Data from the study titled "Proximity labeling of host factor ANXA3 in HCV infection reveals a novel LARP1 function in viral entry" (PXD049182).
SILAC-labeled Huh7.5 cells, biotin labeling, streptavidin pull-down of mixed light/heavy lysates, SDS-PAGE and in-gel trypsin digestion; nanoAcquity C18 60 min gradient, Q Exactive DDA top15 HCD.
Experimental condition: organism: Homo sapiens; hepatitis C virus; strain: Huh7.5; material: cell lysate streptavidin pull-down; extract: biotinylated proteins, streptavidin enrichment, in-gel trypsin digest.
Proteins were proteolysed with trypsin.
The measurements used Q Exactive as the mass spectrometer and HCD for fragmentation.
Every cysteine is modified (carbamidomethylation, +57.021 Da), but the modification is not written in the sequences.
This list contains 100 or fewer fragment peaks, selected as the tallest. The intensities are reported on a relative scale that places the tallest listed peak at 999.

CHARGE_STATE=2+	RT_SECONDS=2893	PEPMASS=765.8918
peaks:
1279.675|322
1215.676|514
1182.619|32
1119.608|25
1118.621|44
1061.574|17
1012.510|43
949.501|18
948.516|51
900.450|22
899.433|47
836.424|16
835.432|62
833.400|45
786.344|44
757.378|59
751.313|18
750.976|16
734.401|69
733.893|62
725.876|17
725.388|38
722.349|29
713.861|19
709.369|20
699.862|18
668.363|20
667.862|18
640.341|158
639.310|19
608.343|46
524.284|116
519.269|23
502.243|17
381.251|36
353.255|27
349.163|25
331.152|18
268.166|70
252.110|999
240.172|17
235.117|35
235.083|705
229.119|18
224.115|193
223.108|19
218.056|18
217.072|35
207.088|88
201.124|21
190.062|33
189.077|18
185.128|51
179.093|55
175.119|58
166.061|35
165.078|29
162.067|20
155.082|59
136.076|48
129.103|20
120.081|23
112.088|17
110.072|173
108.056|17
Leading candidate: NHPGLLLM(ox)DTTFR - 0.99
Monoisotopic mass: 1529.7660 Da
Bond coverage: 8 of 12
Residues the ladder does not order: N1-H2, G4-L5, T10-F12
Fragment ions: y1 (175.12), y4 (524.28), y5 (639.31), y6 (786.34), y7 (899.43), y8 (1012.51), y10 (1182.62), y11 (1279.68), y11^2+ (640.34), b2 (252.11), b3 (349.16), b5 (519.27), y6-CH4SO (722.35), y7-CH4SO (835.43), y8-CH4SO (948.52), y10-CH4SO (1118.62), y11-CH4SO (1215.68), y11-CH4SO^2+ (608.34), y12-H2O^2+ (699.86), b2-NH3 (235.08), b3-H2O (331.15), b5-NH3 (502.24), a2 (224.12), parent-CH4SO^2+ (733.89), parent-NH3^2+ (757.38), PG internal (155.08), PGL internal (268.17), PGLL internal (381.25), H immonium (110.07), R-NH3 immonium (112.09), F immonium (120.08), parent-CH4SO^2+ 13C (734.40)